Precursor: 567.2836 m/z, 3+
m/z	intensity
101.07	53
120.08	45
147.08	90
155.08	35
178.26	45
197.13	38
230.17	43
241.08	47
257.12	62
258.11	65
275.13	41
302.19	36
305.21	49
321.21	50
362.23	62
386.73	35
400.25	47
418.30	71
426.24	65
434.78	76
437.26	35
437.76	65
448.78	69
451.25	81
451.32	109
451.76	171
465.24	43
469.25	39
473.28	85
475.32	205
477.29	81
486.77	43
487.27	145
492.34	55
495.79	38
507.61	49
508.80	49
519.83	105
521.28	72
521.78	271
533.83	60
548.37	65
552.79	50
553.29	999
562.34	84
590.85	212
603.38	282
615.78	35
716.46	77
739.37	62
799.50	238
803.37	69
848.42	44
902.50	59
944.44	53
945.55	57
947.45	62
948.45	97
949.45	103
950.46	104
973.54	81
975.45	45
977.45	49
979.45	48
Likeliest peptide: [TMTpro]-GLQLT[Phospho]PGIGGM[Oxidation]QQ
Chance of being right: 0.99
PTMs: a TMTpro tag on the N-terminus, phosphorylation on T5 and oxidation on M11
Formula: C63[13C]7H120N17[15N]2O25PS
Monoisotopic mass: 1698.8337 Da
Backbone bonds with an ion: 7 of 12
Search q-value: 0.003
Observed mass: 1698.829 Da
Cleavage: one end was not made by the enzyme
Residues whose order the peaks leave open: P6-M11
Peak assignments: 147.08 = y1+ | 275.13 = y2+ | 803.37 = y8+ | 362.23 = b1+ | 475.32 = b2+ | 603.38 = b3+ | 716.46 = b4+ | 257.12 = y2-H2O+ | 258.11 = y2-NH3+ | 739.37 = y8-CH4SO+ | 799.50 = b5-H3PO4+ | 101.07 = immonium Q | 305.21 = intact tag

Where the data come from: Protease for the digest: trypsin. Peptides were fragmented with HCD.